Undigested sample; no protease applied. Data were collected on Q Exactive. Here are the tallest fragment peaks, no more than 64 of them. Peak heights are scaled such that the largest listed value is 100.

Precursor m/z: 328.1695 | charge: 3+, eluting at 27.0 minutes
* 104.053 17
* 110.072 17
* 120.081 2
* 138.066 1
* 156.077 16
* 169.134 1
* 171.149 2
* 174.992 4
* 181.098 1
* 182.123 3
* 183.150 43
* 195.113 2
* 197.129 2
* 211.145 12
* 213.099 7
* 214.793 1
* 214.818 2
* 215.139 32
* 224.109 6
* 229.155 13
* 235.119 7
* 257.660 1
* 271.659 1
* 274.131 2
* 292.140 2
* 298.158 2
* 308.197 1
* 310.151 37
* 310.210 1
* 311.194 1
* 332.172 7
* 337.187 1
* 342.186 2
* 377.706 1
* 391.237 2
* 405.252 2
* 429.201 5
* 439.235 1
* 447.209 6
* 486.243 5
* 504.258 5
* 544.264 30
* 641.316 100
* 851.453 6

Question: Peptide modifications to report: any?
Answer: No modifications to list.

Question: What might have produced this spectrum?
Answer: MPLPPHPGH
Chance of being right: 99%

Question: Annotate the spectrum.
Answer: 104.053: Imm-M, 110.072: Imm-H, 138.066: y1-H2O, 156.077: y1, 183.150: PL-CO internal, 195.113: PP internal, 211.145: PL internal, 213.099: y2, 224.109: y4^2, 235.119: PH internal, 292.140: y3-H2O, 308.197: PLP internal, 310.151: y3, 332.172: PPH internal, 342.186: b3, 377.706: y7^2, 405.252: PLPP internal, 429.201: y4-H2O, 439.235: b4, 447.209: y4, 486.243: PPHPG internal, 544.264: y5, 641.316: y6, 851.453: y8

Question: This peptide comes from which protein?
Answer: Amelogenin, X isoform (AMELX, Q99217), residues 17 to 25 (not unique: other genes encoding it, 1).

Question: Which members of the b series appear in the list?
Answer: b3 and b4.

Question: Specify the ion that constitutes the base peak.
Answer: Assignment for m/z 641.316: y6, i.e. the last 6 residues (PPHPGH), charge 1+.